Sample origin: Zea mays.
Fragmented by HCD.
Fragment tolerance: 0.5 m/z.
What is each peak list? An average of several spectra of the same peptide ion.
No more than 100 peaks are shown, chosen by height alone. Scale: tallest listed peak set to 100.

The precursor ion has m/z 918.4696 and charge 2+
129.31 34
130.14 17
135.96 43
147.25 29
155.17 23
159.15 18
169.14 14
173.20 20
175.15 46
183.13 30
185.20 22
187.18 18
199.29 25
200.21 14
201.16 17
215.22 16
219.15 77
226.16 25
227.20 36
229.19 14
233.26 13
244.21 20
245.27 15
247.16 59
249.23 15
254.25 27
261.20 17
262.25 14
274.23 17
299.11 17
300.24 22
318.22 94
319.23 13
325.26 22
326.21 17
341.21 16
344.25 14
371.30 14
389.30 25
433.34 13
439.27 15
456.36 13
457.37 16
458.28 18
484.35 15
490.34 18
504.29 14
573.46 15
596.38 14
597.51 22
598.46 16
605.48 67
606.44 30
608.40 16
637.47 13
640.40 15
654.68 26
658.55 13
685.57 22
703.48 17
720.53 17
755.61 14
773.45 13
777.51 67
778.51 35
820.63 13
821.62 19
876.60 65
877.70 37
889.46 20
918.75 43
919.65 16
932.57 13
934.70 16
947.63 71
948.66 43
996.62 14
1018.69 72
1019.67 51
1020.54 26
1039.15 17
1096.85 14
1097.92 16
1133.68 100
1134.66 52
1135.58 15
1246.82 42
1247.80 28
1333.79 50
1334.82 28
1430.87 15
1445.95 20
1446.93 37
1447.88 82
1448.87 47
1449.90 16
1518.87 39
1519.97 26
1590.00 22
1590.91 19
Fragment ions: y1 at 175.15 | a2 at 219.15 | b2-H2O at 229.19 | b2 at 247.16 | y2 at 274.23 | b3-H2O at 300.24 | b3 at 318.22 | b4-H2O at 371.30 | b4 at 389.30 | y4 at 458.28 | y5 at 605.48 | y5 M+1 at 606.44 | b7 or y6-NH3 at 703.48 | y6 at 720.53 | y7 at 777.51 | y7 M+1 at 778.51 | y8 at 876.60 | y8 M+1 at 877.70 | b9 at 889.46 | a10 at 932.57 | y9 at 947.63 | y9 M+1 at 948.66 | y10 at 1018.69 | y10 M+1 at 1019.67 | y11 at 1133.68 | y11 M+1 at 1134.66 | y12 at 1246.82 | y12 M+1 at 1247.80 | y13 at 1333.79 | y13 M+1 at 1334.82 | y14 at 1447.88 | y14 M+1 at 1448.87 | y15 at 1518.87 | y15 M+1 at 1519.97 | y16 at 1590.00 | y16 M+1 at 1590.91
Rank 1: M[Oxidation]VAANSLDAAVGDFAIVR - 0.99
Modified residues: oxidation on M1; Cleavages seen: 15 of 17